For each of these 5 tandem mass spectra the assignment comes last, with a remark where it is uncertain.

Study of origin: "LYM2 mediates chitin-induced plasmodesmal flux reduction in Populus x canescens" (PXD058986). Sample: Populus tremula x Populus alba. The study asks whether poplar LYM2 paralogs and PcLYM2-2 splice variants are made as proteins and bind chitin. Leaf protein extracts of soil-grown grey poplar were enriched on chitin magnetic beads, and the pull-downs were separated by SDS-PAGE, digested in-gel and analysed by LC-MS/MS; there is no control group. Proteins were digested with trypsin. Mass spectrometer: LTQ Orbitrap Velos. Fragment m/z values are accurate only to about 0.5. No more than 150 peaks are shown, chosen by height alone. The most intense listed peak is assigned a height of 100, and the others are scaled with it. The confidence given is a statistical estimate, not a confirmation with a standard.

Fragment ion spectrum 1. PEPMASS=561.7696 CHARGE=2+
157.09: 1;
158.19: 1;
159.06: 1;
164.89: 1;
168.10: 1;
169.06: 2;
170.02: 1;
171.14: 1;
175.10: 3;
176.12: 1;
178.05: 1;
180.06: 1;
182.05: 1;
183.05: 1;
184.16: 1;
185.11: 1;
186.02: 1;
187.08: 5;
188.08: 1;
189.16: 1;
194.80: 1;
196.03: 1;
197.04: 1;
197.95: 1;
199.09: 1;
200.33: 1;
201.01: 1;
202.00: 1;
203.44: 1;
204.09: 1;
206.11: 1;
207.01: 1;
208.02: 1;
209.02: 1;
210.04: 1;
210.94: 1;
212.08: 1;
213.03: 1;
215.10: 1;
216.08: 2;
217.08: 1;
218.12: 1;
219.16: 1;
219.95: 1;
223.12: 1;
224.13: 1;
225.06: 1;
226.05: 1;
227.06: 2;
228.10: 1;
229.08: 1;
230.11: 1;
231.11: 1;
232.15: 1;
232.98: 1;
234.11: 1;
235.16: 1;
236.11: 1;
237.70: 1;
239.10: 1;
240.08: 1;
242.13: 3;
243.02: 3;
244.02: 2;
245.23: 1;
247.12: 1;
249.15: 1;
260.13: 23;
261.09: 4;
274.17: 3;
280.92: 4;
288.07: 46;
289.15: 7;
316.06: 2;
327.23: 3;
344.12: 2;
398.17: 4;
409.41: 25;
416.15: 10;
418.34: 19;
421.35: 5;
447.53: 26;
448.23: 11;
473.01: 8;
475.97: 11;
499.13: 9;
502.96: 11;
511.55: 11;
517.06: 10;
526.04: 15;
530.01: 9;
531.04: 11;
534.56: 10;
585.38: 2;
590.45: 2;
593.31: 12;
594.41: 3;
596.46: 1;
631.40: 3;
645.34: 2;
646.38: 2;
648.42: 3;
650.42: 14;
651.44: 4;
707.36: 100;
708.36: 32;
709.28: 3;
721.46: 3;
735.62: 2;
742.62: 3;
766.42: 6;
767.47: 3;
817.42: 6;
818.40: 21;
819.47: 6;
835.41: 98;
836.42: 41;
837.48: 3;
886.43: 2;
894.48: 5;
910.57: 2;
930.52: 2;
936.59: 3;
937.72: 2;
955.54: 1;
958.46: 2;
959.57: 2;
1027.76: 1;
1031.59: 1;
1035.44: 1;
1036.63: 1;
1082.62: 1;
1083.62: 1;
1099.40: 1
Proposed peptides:
1) TWQGGN[Deamidated]GFVR, probability 0.98
Modified residues: deamidation on N6
Theoretical neutral mass: 1121.5254 Da
Labelled peaks: y1 at 175.10, a2 at 260.13, y2 at 274.17, b2 at 288.07, b3-H2O at 398.17, b3 at 416.15, y8²⁺ at 418.34, y3 at 421.35, y9²⁺ at 511.55, y5 at 593.31, y5 M+1 at 594.41, y6 at 650.42, y6 M+1 at 651.44, y7 at 707.36, y7 M+1 at 708.36, y8-H2O at 817.42, y8-NH3 at 818.40, y8-NH3 M+1 at 819.47, y8 at 835.41, y8 M+1 at 836.42

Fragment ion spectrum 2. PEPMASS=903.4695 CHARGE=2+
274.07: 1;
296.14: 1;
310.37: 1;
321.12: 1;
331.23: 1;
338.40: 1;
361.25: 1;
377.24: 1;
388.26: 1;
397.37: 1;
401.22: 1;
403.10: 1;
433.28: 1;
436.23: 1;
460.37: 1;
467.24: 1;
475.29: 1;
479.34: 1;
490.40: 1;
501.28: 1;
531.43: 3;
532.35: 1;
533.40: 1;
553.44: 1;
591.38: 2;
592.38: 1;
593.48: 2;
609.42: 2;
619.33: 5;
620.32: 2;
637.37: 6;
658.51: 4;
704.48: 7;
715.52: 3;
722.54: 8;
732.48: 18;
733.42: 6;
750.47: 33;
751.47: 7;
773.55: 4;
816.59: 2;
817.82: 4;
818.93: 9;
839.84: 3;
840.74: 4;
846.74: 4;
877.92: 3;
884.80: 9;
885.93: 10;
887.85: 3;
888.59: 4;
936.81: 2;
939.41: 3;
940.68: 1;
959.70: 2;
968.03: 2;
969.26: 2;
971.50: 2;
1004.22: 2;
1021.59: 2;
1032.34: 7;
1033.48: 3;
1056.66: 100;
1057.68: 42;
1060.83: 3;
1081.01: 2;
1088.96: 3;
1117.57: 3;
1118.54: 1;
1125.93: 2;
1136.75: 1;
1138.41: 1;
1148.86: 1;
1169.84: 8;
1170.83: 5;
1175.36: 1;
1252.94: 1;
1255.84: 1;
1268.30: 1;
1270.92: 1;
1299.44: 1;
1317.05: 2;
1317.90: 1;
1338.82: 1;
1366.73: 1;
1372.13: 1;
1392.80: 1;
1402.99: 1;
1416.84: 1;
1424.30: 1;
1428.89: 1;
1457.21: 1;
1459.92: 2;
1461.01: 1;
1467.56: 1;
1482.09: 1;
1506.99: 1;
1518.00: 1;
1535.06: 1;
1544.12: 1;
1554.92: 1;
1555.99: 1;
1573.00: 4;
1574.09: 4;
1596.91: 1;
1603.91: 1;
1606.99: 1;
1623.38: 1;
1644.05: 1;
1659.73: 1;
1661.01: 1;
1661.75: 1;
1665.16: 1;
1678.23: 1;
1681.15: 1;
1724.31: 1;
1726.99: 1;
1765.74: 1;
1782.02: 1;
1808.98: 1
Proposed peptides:
1) GLTW[Dioxidation]FIPADDPTLISK, probability 0.85
Modified residues: dioxidation on W4
Theoretical neutral mass: 1804.9247 Da
Labelled peaks: a5 at 609.42, b5-H2O at 619.33, b5 at 637.37, y6 at 658.51, a6 at 722.54, b6-H2O at 732.48, b6 at 750.47, b6 M+1 at 751.47, y7 at 773.55, y8 at 888.59, y10 at 1056.66, y10 M+1 at 1057.68, y11 at 1169.84, y11 M+1 at 1170.83, b13 at 1459.92, b13 M+1 at 1461.01, b14 at 1573.00, b14 M+1 at 1574.09

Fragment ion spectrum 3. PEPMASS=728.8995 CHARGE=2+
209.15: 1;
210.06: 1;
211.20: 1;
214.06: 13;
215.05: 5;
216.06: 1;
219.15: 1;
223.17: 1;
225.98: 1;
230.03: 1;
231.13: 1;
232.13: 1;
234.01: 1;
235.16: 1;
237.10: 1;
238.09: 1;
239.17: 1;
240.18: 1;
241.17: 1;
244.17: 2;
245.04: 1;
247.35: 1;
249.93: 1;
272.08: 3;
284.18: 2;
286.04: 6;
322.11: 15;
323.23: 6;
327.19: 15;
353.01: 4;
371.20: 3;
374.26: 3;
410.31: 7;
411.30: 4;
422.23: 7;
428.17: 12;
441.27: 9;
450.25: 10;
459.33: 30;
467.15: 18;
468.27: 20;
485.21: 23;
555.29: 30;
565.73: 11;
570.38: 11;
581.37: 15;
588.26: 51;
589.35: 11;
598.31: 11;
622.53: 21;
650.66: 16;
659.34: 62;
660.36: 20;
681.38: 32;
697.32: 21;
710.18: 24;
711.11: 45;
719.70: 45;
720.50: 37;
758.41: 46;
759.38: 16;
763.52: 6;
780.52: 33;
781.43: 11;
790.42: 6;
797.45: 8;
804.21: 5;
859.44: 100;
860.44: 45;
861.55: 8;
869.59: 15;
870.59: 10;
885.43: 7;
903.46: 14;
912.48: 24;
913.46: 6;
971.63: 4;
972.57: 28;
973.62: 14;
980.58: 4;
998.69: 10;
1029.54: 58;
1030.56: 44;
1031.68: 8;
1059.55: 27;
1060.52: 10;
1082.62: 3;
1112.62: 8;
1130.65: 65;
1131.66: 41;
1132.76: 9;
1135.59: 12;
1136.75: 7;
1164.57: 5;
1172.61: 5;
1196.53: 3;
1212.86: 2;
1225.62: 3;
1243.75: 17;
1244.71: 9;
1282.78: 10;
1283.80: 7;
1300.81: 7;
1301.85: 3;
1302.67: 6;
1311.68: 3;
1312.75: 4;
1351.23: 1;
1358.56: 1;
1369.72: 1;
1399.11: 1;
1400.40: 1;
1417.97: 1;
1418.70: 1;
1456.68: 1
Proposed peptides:
1) [Carbamidomethyl]-VGLTGLTVAEHFR, probability 0.85
Modified residues: carbamidomethylation on the N-terminus
Theoretical neutral mass: 1455.7834 Da
Labelled peaks: b2 at 214.06, y2 at 322.11, b3 at 327.19, b4-H2O at 410.31, b4 at 428.17, y3-H2O at 441.27, y3 at 459.33, b5-NH3 at 468.27, b5 at 485.21, y10²⁺ at 565.73, a6 or y4-H2O at 570.38, y4 at 588.26, y4 M+1 at 589.35, b6 at 598.31, y11²⁺ at 622.53, y5 at 659.34, y5 M+1 at 660.36, b7-H2O at 681.38, precursor-H2O²⁺ at 719.70, y6 at 758.41, y6 M+1 at 759.38, b8-H2O at 780.52, b8-H2O M+1 at 781.43, y7 at 859.44, y7 M+1 at 860.44, b9 at 869.59, b9 M+1 at 870.59, y8 at 972.57, y8 M+1 at 973.62, b10-H2O at 980.58, b10 at 998.69, y9 at 1029.54, y9 M+1 at 1030.56, y10-H2O at 1112.62, y10 at 1130.65, y10 M+1 at 1131.66, b11 at 1135.59, b11 M+1 at 1136.75, y11-H2O at 1225.62, y11 at 1243.75, y11 M+1 at 1244.71, b12 at 1282.78, b12 M+1 at 1283.80, y12 at 1300.81, y12 M+1 at 1301.85

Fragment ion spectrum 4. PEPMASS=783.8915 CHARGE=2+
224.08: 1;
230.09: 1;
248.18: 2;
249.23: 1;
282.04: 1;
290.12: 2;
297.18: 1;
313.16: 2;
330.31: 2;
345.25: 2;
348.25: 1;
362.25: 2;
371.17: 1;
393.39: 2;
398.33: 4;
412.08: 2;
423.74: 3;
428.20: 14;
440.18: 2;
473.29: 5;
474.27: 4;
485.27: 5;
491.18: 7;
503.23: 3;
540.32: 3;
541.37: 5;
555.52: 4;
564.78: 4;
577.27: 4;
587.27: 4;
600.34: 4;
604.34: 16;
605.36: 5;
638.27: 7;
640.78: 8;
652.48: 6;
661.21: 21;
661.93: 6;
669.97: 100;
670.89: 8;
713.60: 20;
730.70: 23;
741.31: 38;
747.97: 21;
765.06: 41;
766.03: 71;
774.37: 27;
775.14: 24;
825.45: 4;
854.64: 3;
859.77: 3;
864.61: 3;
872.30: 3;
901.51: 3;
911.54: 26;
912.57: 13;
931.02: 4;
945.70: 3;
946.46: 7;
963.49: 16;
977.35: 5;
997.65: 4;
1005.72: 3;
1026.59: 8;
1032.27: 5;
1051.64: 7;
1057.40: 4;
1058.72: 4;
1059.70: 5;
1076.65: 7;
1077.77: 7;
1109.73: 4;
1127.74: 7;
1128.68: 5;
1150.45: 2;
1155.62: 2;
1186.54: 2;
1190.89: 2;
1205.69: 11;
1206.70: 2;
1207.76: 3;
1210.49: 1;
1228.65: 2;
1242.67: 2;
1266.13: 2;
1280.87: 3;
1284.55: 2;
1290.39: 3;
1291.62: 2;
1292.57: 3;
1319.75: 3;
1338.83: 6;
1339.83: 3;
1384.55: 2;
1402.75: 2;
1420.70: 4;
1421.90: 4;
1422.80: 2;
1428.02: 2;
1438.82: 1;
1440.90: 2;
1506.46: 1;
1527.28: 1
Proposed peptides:
1) [Formyl]-LSPNTDGIHIENTK, probability 0.80
2) LS[Formyl]PNTDGIHIENTK, probability 0.05
The fragments leave the site open.
Labelled peaks (top candidate): y3 at 362.25, y7²⁺ at 428.20, b4 at 440.18, y4-H2O at 473.29, y4 at 491.18, b5 at 541.37, y5-NH3 at 587.27, y5 at 604.34, y5 M+1 at 605.36, b6-H2O at 638.27, y12-H2O²⁺ at 661.21, y12²⁺ at 669.97, y13²⁺ or b7 at 713.60, y6 at 741.31, y7 at 854.64, y8 at 911.54, y8 M+1 at 912.57, b9-NH3 at 946.46, b9 at 963.49, y9 at 1026.59, b10-H2O at 1058.72, b10-NH3 at 1059.70, b10 at 1076.65, y10-H2O at 1109.73, y10 at 1127.74, y10 M+1 at 1128.68, b11 at 1205.69, b11 M+1 at 1206.70, b12 at 1319.75, y12 at 1338.83, y12 M+1 at 1339.83, b13 at 1420.70

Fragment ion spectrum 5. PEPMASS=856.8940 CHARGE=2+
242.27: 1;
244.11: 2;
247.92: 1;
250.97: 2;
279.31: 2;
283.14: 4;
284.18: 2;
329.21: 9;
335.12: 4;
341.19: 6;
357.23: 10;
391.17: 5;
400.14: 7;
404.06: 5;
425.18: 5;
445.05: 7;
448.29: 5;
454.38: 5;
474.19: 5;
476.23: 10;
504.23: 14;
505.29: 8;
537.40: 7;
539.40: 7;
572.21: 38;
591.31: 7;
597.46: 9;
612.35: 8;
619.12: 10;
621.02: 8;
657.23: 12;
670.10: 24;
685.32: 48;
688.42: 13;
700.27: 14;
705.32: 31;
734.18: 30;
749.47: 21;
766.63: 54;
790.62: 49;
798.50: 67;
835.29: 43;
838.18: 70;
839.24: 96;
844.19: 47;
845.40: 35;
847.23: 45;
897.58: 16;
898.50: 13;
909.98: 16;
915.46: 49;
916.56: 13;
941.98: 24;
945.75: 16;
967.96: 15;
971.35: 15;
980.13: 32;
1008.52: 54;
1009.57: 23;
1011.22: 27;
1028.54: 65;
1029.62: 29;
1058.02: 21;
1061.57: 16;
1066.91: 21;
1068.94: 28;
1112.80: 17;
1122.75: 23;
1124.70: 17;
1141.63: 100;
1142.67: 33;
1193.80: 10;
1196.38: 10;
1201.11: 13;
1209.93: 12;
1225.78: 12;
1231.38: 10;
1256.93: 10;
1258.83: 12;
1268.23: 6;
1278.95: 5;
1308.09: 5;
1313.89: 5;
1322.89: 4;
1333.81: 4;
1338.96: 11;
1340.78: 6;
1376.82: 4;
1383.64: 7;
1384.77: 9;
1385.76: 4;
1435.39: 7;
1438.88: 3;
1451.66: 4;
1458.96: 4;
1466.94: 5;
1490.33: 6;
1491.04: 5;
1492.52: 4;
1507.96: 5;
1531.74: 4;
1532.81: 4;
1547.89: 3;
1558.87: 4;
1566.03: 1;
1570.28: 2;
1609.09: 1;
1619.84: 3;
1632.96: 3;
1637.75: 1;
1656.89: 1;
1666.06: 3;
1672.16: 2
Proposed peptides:
1) M[Oxidation]DNVDNPIIIDQFY, probability 0.99
Modified residues: oxidation on M1
Theoretical neutral mass: 1711.7763 Da
Labelled peaks: y2 at 329.21, a4 at 448.29, b4 at 476.23, y4 at 572.21, b5 at 591.31, y5 at 685.32, b6-NH3 at 688.42, b6 at 705.32, y6 at 798.50, b8 at 915.46, b8 M+1 at 916.56, y8 at 1008.52, y8 M+1 at 1009.57, b9 at 1028.54, b9 M+1 at 1029.62, y9 at 1122.75, b10 at 1141.63, b10 M+1 at 1142.67, b12 at 1384.77, b12 M+1 at 1385.76, b13 at 1531.74, b13 M+1 at 1532.81, y13-H2O at 1547.89